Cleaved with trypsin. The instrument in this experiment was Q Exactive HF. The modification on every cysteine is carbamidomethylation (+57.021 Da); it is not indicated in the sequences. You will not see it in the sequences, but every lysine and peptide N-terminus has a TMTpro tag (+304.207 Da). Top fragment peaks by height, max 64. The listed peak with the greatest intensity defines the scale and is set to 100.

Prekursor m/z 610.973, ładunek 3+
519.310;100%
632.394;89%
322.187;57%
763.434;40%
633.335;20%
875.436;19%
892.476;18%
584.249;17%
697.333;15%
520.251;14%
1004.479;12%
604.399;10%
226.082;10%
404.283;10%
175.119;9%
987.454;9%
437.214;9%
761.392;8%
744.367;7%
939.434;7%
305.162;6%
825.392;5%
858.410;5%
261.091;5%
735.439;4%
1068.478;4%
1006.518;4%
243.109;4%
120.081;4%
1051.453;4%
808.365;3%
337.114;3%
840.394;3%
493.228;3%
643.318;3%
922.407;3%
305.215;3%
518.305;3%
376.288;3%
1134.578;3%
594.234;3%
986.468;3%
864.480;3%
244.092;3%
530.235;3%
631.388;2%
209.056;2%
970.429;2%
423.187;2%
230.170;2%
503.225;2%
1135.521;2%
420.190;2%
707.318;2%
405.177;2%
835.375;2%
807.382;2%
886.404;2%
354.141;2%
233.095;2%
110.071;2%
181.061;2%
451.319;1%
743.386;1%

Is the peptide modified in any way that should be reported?
Yes. What should be reported: oxidation on M9.

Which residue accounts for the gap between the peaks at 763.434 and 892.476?
The step is 129.042; glutamate (E) has residue mass 129.043 and matches it.

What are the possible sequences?
VDIMENQIM[+15.9949]DFR
Estimated probability: 99%
Close rivals: -

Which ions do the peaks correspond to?
ion	m/z
immonium F	120.081
y1	175.119
internal-EN-H2O	226.082
internal-ME-CO	233.095
internal-NQ	243.109
internal-EN	244.092
internal-ME	261.091
y2-NH3	305.162
tag ion	305.215
y2	322.187
a1	376.288
b1	404.283
y3-NH3	420.190
y3	437.214
internal-NQIM[+15.9949]	503.225
b2	519.310
y4-CH4SO	520.251
y4	584.249
a3	604.399
b3	632.394
y5-CH4SO	633.335
y5	697.333
a4	735.439
y6-CH4SO	761.392
b4	763.434
y6-H2O	807.382
y6-NH3	808.365
y6	825.392
a5	864.480
y7-CH4SO	875.436
b5	892.476
y7-NH3	922.407
y7	939.434
y8-CH4SO	1004.479
b6	1006.518
y8-NH3	1051.453
y8	1068.478
b7	1134.578
y9-CH4SO	1135.521

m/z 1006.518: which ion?
The signal at m/z 1006.518 is annotated b6: the first 6 residues (VDIMEN), charge 1+.

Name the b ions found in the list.
b1, b2, b3, b4, b5, b6 and b7.